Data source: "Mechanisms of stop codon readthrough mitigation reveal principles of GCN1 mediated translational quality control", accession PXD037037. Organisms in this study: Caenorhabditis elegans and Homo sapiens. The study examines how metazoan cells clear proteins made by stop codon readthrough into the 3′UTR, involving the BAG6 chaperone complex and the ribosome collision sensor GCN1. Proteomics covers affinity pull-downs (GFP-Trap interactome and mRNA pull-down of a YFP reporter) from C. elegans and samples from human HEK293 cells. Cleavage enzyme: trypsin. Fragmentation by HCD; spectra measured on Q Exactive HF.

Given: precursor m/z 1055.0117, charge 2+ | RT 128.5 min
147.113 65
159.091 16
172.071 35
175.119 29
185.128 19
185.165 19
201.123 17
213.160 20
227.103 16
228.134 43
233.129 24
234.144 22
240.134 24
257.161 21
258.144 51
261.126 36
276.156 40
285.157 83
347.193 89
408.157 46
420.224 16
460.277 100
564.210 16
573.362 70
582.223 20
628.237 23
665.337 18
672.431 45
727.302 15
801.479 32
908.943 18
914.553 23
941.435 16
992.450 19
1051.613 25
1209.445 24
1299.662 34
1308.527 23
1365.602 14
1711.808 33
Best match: NGLISELQFDKEDAEWSK
Probability correct: 0.90
Modified residues: none
Precursor error: +1.2 ppm
Intensity explained: 25%
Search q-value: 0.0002
Protein: Vitellogenin-2 (vit-2, P05690)
Position in protein: 117-134
Taxon: Caenorhabditis elegans
Measured neutral mass: 2108.009 Da
Annotated peaks: 147.113 (y1), 234.144 (y2), 420.224 (y3), 992.450 (y8), 1711.808 (y14), 172.071 (b2), 285.157 (b3), 1365.602 (y11-17), 257.161 (a3), 159.091 (Imm-W)